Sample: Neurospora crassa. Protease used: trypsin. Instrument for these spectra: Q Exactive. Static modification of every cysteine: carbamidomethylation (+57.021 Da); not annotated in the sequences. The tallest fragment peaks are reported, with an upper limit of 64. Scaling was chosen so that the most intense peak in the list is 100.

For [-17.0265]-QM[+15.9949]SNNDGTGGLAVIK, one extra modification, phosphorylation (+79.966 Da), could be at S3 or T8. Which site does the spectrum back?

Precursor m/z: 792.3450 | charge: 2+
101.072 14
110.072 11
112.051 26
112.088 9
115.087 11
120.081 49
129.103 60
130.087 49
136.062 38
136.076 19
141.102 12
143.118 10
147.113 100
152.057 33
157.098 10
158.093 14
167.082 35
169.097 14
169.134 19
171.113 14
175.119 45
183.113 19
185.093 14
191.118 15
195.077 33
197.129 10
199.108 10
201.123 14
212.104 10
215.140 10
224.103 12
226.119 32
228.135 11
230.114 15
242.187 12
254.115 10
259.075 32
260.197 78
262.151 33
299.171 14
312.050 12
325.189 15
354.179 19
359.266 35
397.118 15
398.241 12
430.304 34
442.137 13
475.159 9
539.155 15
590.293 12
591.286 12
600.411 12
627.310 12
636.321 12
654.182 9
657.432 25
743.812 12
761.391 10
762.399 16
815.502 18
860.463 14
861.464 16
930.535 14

Assigned site S3: [-17.0265]-QM[+15.9949]S[+79.9663]NNDGTGGLAVIK. What is seen for y9 at 815.502 and y10 at 930.535 fits S3 and does not fit T8.

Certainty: confident, 99%
Peak annotations:
147.113	y1
260.197	y2
359.266	y3
430.304	y4
600.411	y6
657.432	y7
815.502	y9
930.535	y10
259.075	b2
129.103	y1-H2O
130.087	y1-NH3
242.187	y2-H2O
195.077	b2-CH4SO
442.137	b4-H3PO4
228.135	int. GGL
299.171	int. GGLA
101.072	imm Q